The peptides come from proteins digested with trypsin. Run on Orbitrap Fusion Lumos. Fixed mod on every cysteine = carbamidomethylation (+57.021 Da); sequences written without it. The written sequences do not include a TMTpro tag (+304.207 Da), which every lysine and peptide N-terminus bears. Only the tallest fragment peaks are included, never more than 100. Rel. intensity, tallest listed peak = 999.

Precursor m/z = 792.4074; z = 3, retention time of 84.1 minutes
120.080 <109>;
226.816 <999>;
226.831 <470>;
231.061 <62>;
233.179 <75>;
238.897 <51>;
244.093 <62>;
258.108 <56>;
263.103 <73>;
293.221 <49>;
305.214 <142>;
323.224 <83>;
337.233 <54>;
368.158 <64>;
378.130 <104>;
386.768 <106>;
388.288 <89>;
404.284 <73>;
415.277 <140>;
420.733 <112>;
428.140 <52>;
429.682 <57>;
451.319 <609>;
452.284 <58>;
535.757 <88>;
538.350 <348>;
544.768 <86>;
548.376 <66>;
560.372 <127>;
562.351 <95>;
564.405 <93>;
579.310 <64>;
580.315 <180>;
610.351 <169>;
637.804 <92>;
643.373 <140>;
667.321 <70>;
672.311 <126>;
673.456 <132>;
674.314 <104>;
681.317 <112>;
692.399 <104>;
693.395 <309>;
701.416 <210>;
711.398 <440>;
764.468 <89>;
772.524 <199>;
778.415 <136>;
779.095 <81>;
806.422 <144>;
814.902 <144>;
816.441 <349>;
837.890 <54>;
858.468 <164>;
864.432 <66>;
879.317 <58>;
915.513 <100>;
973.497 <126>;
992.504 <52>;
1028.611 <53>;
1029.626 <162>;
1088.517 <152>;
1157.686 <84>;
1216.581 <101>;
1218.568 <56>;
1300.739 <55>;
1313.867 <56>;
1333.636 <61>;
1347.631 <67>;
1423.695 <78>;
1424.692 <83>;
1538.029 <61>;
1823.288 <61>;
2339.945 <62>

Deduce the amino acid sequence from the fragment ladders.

Charge 3+ and m/z 792.4074 put the neutral mass of the precursor at 2374.200 Da.

The y-ion series, read from the C-terminus, with a start of 19.018 (water plus a proton):
y1 451.319: +432.301 = K(+304.21)
y2 538.350: +87.031 = S
y3 701.416: +163.066 = Y
y4 816.441: +115.025 = D
y5 915.513: +99.072 = V
Spacing between the final y ion and MH+: 1459.69 = a gap of unknown composition

In the b series, reading runs from the N-terminus and begins at a proton (1.007):
b1 452.284: +451.277 = F with the terminal +304.21
b3 610.351: +158.067 = possibly A + S, or G + T
b4 711.398: +101.047 = T
b5 858.468: +147.070 = F
b6 973.497: +115.029 = D
b7 1088.517: +115.020 = D
b8 1216.581: +128.064 = Q
b9 1347.631: +131.050 = M

Joining the ladders at b 1347.631 and y 915.513: 113.07 = L/I

Combined: F<158.067>TFDDQMLVDYSK. These steps give only the mass of each gap. Leu and Ile weigh the same, so both are written L.

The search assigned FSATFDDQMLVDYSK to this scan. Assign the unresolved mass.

SA weighs 158.069, for the gap of 158.067.
Its calculated mass is 2374.201 Da, and the precursor gives 2374.200.

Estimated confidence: almost certain, 99%
Assigned peaks: 451.319 = y1, 711.398 = b4, 816.441 = y4, 538.350 = y2, 693.395 = b4-H2O, 701.416 = y3, 580.315 = y7(2+), 610.351 = b3, 858.468 = b5, 1088.517 = b7, 305.214 = intact tag, 973.497 = b6, 120.080 = immonium F, 378.130 = FDD internal, 1216.581 = b8, 915.513 = y5, 1347.631 = b9, 452.284 = b1